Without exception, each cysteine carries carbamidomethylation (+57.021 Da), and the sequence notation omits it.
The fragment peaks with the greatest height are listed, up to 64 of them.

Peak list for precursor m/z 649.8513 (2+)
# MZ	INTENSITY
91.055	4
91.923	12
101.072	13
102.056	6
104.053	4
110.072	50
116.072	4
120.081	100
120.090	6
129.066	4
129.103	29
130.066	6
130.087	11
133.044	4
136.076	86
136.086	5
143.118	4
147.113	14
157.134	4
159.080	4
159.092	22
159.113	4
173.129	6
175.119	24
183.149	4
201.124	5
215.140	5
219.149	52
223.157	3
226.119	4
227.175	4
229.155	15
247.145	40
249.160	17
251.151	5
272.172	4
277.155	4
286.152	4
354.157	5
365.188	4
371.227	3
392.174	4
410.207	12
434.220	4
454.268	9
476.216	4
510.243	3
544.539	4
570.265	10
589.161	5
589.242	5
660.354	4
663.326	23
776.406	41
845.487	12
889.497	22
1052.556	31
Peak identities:
101.072 → Imm-Q
120.081 → Imm-F
133.044 → Imm-C(cam)
136.076 → Imm-Y
173.129 → internal-SL-CO
175.119 → y1
201.124 → internal-SL
219.149 → a2
227.175 → internal-IL
247.145 → b2
249.160 → internal-YI-CO
277.155 → internal-YI
286.152 → y2-NH3
410.207 → b3
663.326 → y5
776.406 → y6
889.497 → y7
1052.556 → y8
Candidates:
* VFYILCSLQR (0.99)
Modifications: only the fixed ones | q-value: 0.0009 | Protein: F-box only protein 6 (Fbxo6, Q9QZN4) | Residues: 68-77 | Protein's organism: Mus musculus

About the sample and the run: The biological source of the sample is Mus musculus. Experimental condition: strain: GAN-KP gastric cancer cells; material: extracellular vesicles from conditioned medium. Cleaved with trypsin. What were the spectra measured on? Q Exactive.